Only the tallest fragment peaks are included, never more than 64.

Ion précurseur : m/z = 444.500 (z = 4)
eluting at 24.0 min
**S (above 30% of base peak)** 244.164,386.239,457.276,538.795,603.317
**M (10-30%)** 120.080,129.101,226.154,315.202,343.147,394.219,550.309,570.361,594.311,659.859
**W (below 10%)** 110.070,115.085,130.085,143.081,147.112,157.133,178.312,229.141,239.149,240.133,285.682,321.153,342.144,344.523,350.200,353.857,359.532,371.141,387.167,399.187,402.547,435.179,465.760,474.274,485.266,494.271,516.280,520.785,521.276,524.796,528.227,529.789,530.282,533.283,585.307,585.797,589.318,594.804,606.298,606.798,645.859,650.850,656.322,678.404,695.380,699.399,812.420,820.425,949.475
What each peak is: 110.07 imm. H | 115.09 int AA-CO | 120.08 b2-H2O++ | 129.10 y1-H2O | 130.09 y1-NH3 | 143.08 int AA | 147.11 y1 | 226.15 y2-H2O | 229.14 y5++ | 239.15 b2-H2O | 240.13 b2-NH3 | 244.16 y2 | 285.68 y6++ | 315.20 y3 | 359.53 b10+++ | 386.24 y4 | 394.22 b3 | 399.19 int PTAE | 402.55 b11+++ | 457.28 y5 | 465.76 b9-NH3++ | 474.27 b9++ | 528.23 int PTAEE | 529.79 b10-H2O++ | 530.28 b10-NH3++ | 533.28 b5-NH3 | 538.80 b10++ | 550.31 b5 | 570.36 y6 | 594.31 b11-H2O++ | 594.80 b11-NH3++ | 603.32 b11++ | 650.85 b12-H2O++ | 659.86 b12++ | 678.40 b6 | 695.38 b13++ | 699.40 y7
What it could be:
1. KQHGVKPTAEELAAAPK (0.99)
PTMs: none
Formula: C78H131N23O24
Matched intensity: 82%
Cleavages seen: 11 of 16
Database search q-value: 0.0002
Neutral mass: 1773.971 Da
Order taken from the database: K1-H3, G4-V5, P7-A9

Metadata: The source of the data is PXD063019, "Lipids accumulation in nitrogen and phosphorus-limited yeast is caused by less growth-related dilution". Organisms in this study: Yarrowia lipolytica and Rhodotorula toruloides. The proteins had been digested by trypsin. The spectra were recorded with HCD fragmentation.